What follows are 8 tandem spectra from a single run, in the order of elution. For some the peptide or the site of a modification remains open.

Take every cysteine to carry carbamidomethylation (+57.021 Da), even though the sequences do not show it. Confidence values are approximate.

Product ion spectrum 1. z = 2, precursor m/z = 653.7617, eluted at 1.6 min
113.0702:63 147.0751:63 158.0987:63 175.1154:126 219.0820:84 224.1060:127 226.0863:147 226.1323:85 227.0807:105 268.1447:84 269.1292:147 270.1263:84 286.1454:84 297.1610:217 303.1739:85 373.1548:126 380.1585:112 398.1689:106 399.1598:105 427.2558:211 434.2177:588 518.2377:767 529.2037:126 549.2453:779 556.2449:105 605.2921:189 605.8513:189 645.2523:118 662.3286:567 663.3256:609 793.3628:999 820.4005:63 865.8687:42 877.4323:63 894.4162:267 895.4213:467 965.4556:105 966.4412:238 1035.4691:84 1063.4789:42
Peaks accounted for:
303.1739 y(2) +QR
434.2177 y(3) +M
549.2453 y(4) +D
662.3286 y(5) +L
793.3628 y(6) +M
894.4162 y(7) +T
965.4556 y(8) +A
518.2377 y(9)-NH3(2+)
645.2523 precursor-NH3(2+)
Call: SS[Phospho]SATMLDMQR
Match probability: 0.35
Close rivals: S[Phospho]SSATMLDMQR (confidence 0.30); SSS[Phospho]ATMLDMQR (confidence 0.30)
Positional isomers that this scan does not fully resolve.

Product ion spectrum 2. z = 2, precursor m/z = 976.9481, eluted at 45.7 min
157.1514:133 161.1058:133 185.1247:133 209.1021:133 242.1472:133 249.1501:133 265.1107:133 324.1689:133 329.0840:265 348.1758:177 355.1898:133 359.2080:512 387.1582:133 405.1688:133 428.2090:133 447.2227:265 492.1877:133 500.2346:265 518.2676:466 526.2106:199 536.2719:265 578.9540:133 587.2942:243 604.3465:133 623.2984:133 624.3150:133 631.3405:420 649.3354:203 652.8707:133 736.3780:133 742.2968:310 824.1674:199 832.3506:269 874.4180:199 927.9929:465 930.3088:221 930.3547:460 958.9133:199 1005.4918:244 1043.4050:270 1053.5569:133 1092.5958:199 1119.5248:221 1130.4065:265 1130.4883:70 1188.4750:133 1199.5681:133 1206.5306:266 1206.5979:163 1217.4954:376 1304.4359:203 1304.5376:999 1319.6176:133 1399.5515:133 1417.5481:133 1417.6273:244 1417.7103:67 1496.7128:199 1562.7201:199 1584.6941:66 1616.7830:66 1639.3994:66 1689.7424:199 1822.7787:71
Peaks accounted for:
359.2080 y(3) +PSR
526.2106 y(4) +S[Phospho]
930.3547 y(8)
1130.4883 y(10) +SL
1217.4954 y(11) +S
1304.5376 y(12) +S
1417.6273 y(13) +L
536.2719 b(5)
736.3780 b(7) +LS
1119.5248 y(11)-H3PO4
1319.6176 y(13)-H3PO4
832.3506 y(15)-H2O(2+)
518.2676 b(5)-H2O
631.3405 b(6)-H2O
1496.7128 b(15)-H3PO4
Call: AISTYLSSSLSTSES[Phospho]PSR
Match probability: 0.80
Close rivals: AISTYLSSSLSTS[Phospho]ESPSR (confidence 0.05)
Positional isomers that this scan does not fully resolve.

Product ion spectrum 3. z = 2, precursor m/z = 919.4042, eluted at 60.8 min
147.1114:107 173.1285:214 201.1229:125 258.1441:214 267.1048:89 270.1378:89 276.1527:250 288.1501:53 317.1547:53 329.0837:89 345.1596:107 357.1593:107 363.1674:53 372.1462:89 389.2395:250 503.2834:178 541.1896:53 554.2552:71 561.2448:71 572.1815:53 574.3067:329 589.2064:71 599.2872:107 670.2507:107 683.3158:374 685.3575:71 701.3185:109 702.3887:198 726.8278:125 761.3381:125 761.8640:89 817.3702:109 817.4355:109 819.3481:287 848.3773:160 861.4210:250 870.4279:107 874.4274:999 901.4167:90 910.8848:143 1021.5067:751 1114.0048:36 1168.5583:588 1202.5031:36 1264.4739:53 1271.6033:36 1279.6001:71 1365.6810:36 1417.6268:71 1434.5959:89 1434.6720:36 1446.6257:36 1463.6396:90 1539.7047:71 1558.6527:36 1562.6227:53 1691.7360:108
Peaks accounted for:
147.1114 y(1) +K
276.1527 y(2) +E
389.2395 y(3) +L
503.2834 y(4) +N
702.3887 y(6) +QA
874.4274 y(8) +GD
1021.5067 y(9) +F
1168.5583 y(10) +F
1463.6396 y(12) +S[Phospho]Q
819.3481 y(14)(2+) +SS
201.1229 b(2) +SI
288.1501 b(3) +S
670.2507 b(6) +SS[Phospho]Q
1264.4739 b(11)
1562.6227 b(14) +ANL
258.1441 y(2)-H2O
685.3575 y(6)-NH3
1279.6001 y(11)-NH3
683.3158 y(12)-H3PO4(2+)
726.8278 y(13)-H3PO4(2+)
1539.7047 y(14)-H3PO4
173.1285 a(2)
870.4279 precursor-H3PO4(2+)
910.8848 precursor-NH3(2+)
Call: SISSS[Phospho]QFFGDQANLEK
Match probability: 0.50
Close rivals: SISS[Phospho]SQFFGDQANLEK (confidence 0.40); SIS[Phospho]SSQFFGDQANLEK (confidence 0.05)
Positional isomers that this scan does not fully resolve.

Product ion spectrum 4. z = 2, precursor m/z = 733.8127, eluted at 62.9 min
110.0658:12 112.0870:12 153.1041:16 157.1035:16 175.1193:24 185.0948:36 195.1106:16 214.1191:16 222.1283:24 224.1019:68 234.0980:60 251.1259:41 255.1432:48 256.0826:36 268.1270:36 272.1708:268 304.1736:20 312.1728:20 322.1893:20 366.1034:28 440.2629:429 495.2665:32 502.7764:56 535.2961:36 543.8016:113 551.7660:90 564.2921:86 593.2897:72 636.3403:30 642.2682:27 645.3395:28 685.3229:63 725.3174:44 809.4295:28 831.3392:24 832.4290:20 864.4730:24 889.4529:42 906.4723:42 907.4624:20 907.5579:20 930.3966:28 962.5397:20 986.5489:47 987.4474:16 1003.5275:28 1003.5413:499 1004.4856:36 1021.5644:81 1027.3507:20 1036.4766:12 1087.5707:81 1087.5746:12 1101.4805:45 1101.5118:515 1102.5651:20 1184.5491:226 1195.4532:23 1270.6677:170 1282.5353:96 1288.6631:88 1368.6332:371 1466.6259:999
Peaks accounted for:
175.1193 y(1) +R
272.1708 y(2) +P
440.2629 y(4) +PA
1004.4856 y(9)
1101.5118 y(10) +P
1282.5353 y(11) +T[Phospho]
185.0948 b(2) +SP
366.1034 b(3) +T[Phospho]
1027.3507 b(9)
1195.4532 b(11) +PA
255.1432 y(2)-NH3
809.4295 y(8)-H3PO4
987.4474 y(9)-NH3
1003.5413 y(10)-H3PO4
1184.5491 y(11)-H3PO4
268.1270 b(3)-H3PO4
1466.6259 precursor
112.0870 immonium R-NH3
Call: SPT[Phospho]PPGS[Phospho]RSPAPR
Match probability: 0.55
Close rivals: SPT[Phospho]PPGSRS[Phospho]PAPR (confidence 0.40)
Positional isomers that this scan does not fully resolve.

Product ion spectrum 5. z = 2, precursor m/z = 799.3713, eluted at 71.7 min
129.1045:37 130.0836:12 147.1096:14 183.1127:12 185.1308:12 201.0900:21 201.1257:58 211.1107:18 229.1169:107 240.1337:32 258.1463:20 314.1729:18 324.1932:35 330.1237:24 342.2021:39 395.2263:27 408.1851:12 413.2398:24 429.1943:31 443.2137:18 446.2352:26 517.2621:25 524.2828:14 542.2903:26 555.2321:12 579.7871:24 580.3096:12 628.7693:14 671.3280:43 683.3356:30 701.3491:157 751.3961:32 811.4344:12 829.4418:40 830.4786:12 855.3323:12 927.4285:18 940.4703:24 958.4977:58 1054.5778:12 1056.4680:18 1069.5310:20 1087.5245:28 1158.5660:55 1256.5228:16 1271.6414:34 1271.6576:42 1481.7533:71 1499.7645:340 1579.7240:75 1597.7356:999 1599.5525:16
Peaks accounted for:
927.4285 y(8)
1056.4680 y(9) +E
1256.5228 y(11) +AE
628.7693 y(11)(2+)
229.1169 b(2) +EV
342.2021 b(3) +I
413.2398 b(4) +A
542.2903 b(5) +E
671.3280 b(6) +E
258.1463 y(2)-H2O
517.2621 y(5)-H3PO4
701.3491 y(7)-H3PO4
829.4418 y(8)-H3PO4
958.4977 y(9)-H3PO4
1087.5245 y(10)-H3PO4
1158.5660 y(11)-H3PO4
579.7871 y(11)-H3PO4(2+)
1271.6414 y(12)-H3PO4
211.1107 b(2)-H2O
324.1932 b(3)-H2O
395.2263 b(4)-H2O
201.1257 a(2)
1597.7356 precursor
314.1729 int IAE
443.2137 int IAEE
Call: EVIAEEKPSAS[Phospho]TEK
Match probability: 0.55
Close rivals: EVIAEEKPSAST[Phospho]EK (confidence 0.25); EVIAEEKPS[Phospho]ASTEK (confidence 0.15)
Positional isomers that this scan does not fully resolve.

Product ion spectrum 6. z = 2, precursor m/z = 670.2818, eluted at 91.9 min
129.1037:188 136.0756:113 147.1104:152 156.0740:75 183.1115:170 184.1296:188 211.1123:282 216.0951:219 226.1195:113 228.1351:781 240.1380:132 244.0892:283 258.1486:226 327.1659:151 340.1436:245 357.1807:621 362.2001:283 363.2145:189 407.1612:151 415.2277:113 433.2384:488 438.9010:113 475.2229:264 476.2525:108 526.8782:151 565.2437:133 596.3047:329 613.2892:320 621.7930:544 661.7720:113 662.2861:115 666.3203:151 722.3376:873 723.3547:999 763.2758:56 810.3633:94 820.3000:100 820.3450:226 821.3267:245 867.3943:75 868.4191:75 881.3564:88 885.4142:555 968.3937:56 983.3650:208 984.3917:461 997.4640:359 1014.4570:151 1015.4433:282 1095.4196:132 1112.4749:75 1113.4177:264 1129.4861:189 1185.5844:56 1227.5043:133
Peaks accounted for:
147.1104 y(1) +K
362.2001 y(3) +SQ
433.2384 y(4) +A
596.3047 y(5) +Y
228.1351 b(2) +LN
357.1807 b(3) +E
129.1037 y(1)-H2O
258.1486 y(2)-NH3
415.2277 y(4)-H2O
722.3376 y(7)-H3PO4
885.4142 y(8)-H3PO4
1014.4570 y(9)-H3PO4
1095.4196 y(9)-NH3
340.1436 b(3)-NH3
661.7720 precursor-NH3(2+)
136.0756 immonium Y
Call: LNEYGS[Phospho]YASQK
Match probability: 0.99
Formula: C55H83N14O23P
Mass error: -0.2 ppm
Intensity explained: 40%
Backbone bonds with an ion: 6 of 10

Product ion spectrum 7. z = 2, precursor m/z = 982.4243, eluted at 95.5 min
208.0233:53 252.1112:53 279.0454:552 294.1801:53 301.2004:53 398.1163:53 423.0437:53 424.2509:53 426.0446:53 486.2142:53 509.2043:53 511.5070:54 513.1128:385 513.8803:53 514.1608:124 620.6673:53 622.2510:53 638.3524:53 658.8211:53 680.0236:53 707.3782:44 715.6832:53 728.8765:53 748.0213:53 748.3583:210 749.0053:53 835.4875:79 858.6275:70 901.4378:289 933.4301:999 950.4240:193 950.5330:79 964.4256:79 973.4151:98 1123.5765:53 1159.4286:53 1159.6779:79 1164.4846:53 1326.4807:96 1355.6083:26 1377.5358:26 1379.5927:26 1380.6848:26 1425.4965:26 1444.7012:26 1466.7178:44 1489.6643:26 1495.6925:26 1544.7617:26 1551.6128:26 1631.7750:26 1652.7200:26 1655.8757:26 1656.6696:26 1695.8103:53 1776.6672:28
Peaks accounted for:
294.1801 y(2) +FK
1326.4807 y(11)
638.3524 b(6)
933.4301 b(8) +S[Phospho]Q
707.3782 b(7)-H3PO4
1551.6128 b(14)-H2O
950.4240 precursor-CH4SO(2+)
973.4151 precursor-H2O(2+)
Call: AVPRVDS[Phospho]QGQM[Oxidation]CGSTFK
Match probability: 0.50
Close rivals: AVPRVDSQGQM[Oxidation]CGST[Phospho]FK (confidence 0.25); AVPRVDSQGQM[Oxidation]CGS[Phospho]TFK (confidence 0.10)
Positional isomers that this scan does not fully resolve.

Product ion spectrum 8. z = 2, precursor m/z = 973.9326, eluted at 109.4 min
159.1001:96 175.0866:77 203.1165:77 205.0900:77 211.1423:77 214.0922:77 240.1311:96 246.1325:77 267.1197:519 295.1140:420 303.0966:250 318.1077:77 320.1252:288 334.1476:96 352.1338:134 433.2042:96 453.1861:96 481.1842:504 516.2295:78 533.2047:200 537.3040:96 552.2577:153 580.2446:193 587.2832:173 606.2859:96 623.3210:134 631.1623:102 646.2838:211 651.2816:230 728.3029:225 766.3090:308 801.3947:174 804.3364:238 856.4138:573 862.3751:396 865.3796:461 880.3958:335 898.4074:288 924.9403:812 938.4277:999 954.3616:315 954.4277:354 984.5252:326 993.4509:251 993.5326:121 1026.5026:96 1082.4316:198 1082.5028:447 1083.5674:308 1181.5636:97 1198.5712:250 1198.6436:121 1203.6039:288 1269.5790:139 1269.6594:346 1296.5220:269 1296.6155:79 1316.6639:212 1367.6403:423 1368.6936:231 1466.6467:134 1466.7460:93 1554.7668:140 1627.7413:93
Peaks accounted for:
320.1252 y(2) +WD
1082.5028 y(9)
1181.5636 y(10) +V
1367.6403 y(12) +AD
295.1140 b(2) +M[Oxidation]F
352.1338 b(3) +G
481.1842 b(4) +E
580.2446 b(5) +V
651.2816 b(6) +A
766.3090 b(7) +D
865.3796 b(8) +V
1203.6039 b(11) +KPL
1627.7413 b(15)
533.2047 y(5)-H3PO4
646.2838 y(6)-H3PO4
856.4138 y(8)-H3PO4
984.5252 y(9)-H3PO4
1269.6594 y(12)-H3PO4
1554.7668 y(15)-H3PO4
587.2832 b(6)-CH4SO
898.4074 b(16)-H2O(2+)
267.1197 a(2)
924.9403 precursor-H3PO4(2+)
Call: M[Oxidation]FGEVADVKPLLS[Phospho]GSWD
Match probability: 0.90
Close rivals: M[Oxidation]FGEVADVKPLLSGS[Phospho]WD (confidence 0.05)
Positional isomers that this scan does not fully resolve.
Formula: C84H128N19O30PS
Mass error: -1.4 ppm
Intensity explained: 50%
Backbone bonds with an ion: 9 of 16
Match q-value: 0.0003

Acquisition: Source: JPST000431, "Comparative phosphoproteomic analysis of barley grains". The sample: organism: Hordeum vulgare; material: seed embryo; extract: phosphopeptide enrichment (HAMMOC). The proteins underwent trypsin digestion. MS instrument: TripleTOF 5600.